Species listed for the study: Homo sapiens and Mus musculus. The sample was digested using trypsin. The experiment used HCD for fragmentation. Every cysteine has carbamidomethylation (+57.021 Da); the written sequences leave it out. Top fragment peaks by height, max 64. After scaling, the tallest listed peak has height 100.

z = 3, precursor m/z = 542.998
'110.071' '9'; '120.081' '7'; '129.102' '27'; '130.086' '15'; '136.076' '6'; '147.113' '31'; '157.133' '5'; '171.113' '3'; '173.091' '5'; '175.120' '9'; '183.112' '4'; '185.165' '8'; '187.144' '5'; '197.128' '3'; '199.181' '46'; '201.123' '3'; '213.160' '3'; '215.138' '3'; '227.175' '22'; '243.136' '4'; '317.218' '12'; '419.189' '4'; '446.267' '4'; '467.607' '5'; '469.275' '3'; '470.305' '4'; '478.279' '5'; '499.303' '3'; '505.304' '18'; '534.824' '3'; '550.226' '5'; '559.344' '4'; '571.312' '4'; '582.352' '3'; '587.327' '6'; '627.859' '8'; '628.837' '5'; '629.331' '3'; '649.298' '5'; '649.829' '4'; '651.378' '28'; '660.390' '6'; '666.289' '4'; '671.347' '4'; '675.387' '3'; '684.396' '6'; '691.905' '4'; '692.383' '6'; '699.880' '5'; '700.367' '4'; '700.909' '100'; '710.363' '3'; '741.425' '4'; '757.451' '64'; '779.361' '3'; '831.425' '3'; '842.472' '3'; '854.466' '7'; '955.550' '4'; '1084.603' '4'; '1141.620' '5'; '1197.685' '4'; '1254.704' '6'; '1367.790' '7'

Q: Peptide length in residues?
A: The peptide is 14 residues long.

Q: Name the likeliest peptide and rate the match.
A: ILVKRDELTLEGIK [almost certain]

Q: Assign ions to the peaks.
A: y12 2+ = 700.909 | y13 2+ = 757.451 | a2 = 199.181 | y1 = 147.113 | y11 2+ = 651.378 | y1-H2O = 129.102 | b2 = 227.175 | y13 3+ = 505.304 | y1-NH3 = 130.086 | y3 = 317.218 | int LV-CO = 185.165 | b12 = 1367.790 | y6 = 660.390 | b12 2+ = 684.396 | y10 2+ = 587.327 | int LT-CO = 187.144 | y12 3+ = 467.607 | y5 = 559.344 | y12-H2O 2+ = 691.905 | int EL = 243.136 | b12-H2O 2+ = 675.387 | int LT = 215.138 | int LT-H2O = 197.128 | int LV = 213.160 | int GI = 171.113 | b9 2+ = 534.824